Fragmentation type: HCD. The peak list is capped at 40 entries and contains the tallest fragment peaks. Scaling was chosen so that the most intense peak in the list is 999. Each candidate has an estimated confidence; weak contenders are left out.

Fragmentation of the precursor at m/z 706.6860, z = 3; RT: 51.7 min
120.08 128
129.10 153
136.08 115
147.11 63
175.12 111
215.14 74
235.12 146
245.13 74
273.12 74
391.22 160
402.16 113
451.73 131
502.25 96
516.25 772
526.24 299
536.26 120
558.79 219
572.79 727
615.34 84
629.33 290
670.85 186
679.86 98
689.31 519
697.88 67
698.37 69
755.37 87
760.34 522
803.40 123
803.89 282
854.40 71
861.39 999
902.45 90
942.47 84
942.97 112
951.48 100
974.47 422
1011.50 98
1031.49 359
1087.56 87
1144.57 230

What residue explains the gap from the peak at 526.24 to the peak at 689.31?
The difference is 163.07, which corresponds to tyrosine (Y), residue mass 163.06.

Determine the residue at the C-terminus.
It is arginine (R).

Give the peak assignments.
175.12 y1 +R, 526.24 y4 +GYM, 689.31 y5 +Y, 760.34 y6 +A, 861.39 y7 +T, 974.47 y8 +L, 1087.56 y9 +L, 942.47 y16++, 235.12 b2 +PH, 391.22 b3 +R, 902.45 b8, 451.73 b8++, 1031.49 b9 +E, 516.25 b9++, 1144.57 b10 +L, 572.79 b10++, 629.33 b11++ +L, 679.86 b12++ +T, 670.85 b12-H2O++, 215.14 internal-LT, 136.08 imm Y, 942.97 y16++ isotope

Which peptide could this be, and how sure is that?
PHRPPTSEELLTAYGYMR
Est. probability: 99%

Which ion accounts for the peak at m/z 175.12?
The peak at m/z 175.12 is the ion y1, which here means the last residue (R), charge 1+.

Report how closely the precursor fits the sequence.
The calculated value is m/z 706.6861, and the resulting error is -0.1 ppm.